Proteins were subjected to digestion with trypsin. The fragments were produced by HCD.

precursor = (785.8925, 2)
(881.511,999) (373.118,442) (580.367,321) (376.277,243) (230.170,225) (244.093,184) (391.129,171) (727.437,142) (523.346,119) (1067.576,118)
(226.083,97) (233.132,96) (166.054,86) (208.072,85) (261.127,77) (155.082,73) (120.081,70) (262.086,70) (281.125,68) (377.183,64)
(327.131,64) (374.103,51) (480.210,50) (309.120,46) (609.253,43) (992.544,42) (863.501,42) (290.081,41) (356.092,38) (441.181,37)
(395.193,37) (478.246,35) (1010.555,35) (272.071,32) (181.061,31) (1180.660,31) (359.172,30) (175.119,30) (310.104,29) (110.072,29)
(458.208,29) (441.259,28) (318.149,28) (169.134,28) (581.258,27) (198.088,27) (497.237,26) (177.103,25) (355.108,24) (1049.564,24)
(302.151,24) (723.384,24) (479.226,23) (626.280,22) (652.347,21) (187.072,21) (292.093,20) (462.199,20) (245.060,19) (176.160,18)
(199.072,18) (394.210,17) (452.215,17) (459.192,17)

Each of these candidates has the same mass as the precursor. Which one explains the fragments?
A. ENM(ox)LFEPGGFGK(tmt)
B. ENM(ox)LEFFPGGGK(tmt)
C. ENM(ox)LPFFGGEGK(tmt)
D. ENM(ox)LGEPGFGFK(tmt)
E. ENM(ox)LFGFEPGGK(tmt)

Final answer: D, ENM(ox)LGEPGFGFK(tmt). Totals of matched b and y ions: 6 for A, 5 for B, 5 for C, 11 for D and 5 for E.

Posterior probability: 99%
Peaks accounted for: 376.277 (y1), 523.346 (y2), 580.367 (y3), 727.437 (y4), 881.511 (y6), 441.259 (y6^2), 1010.555 (y7), 1067.576 (y8), 1180.660 (y9), 244.093 (b2), 391.129 (b3), 992.544 (y7-H2O), 1049.564 (y8-H2O), 226.083 (b2-H2O), 327.131 (b3-CH4SO), 373.118 (b3-H2O), 374.103 (b3-NH3), 497.237 (b5-CH4SO), 626.280 (b6-CH4SO), 155.082 (PG internal), 187.072 (GE internal), 233.132 (M(ox)L-CO internal), 261.127 (M(ox)L internal), 262.086 (NM(ox) internal), 302.151 (PGF internal), 318.149 (M(ox)LG internal), 359.172 (PGFG internal), 120.081 (Imm-F), 230.170 (tag ion)